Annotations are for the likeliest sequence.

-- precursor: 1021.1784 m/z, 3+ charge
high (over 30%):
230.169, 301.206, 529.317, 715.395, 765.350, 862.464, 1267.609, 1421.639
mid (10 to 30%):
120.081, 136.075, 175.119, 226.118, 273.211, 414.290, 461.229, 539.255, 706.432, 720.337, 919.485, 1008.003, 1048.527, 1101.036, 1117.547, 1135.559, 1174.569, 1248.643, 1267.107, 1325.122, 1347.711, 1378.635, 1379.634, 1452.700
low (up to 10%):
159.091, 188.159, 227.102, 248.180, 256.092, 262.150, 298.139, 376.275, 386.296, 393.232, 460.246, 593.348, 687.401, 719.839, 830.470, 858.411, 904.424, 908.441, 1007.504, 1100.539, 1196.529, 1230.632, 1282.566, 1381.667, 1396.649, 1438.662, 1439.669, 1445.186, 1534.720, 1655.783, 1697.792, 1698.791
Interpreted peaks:
| m/z | ion |
|---|---|
| 120.081 | imm(F) |
| 136.075 | imm(Y) |
| 159.091 | imm(W) |
| 175.119 | y1 |
| 226.118 | int PQ |
| 227.102 | int PE |
| 230.169 | tag ion |
| 262.150 | y2 |
| 273.211 | a1 |
| 301.206 | b1 |
| 386.296 | a2 |
| 414.290 | b2 |
| 461.229 | y7++ |
| 529.317 | b3 |
| 539.255 | y4 |
| 687.401 | a4 |
| 715.395 | b4 |
| 719.839 | y11++ |
| 720.337 | y11++ iso1 |
| 765.350 | y6 |
| 862.464 | b5 |
| 904.424 | y7-NH3 |
| 919.485 | b6 |
| 1007.504 | y16++ |
| 1008.003 | y16++ iso1 |
| 1048.527 | b7 |
| 1100.539 | y18++ |
| 1101.036 | y18++ iso1 |
| 1117.547 | b8-H2O |
| 1135.559 | b8 |
| 1196.529 | y9-NH3 |
| 1230.632 | b9-H2O |
| 1248.643 | b9 |
| 1267.107 | y20++ |
| 1267.609 | y20++ iso1 |
| 1347.711 | b10 |
| 1421.639 | y11-NH3 |
| 1438.662 | y11 |
| 1439.669 | y11 iso1 |
| 1534.720 | y12-NH3 |
| 1697.792 | y13-NH3 |
| 1698.791 | y13-NH3 iso1 |
Ranking:
- (+229.16)-ALDWFGESLVYLPQYERPEYNSR (99%)
Molecular formula: C139[13C]4H206N33[15N]O41
Theoretical neutral mass: 3060.5184 Da
Precursor mass error: -1.7 ppm
Intensity explained: 80%
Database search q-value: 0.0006
Order not fixed by the main ion series: Y11-L12, P13-E16, P18-E19, Y20-N21

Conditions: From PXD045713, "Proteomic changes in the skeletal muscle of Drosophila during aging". The sample was obtained from Drosophila melanogaster. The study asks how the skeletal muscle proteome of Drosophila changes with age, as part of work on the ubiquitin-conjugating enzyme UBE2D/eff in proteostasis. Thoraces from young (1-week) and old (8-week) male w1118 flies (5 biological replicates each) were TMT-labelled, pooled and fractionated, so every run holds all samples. Experimental condition: run type: fraction series; strain: w1118; material: thorax (skeletal muscle), male; mixed conditions: age 1 week and 8 weeks; fraction: 3. Digestion protease: trypsin. MS2 spectra: HCD, acquired on Orbitrap Fusion.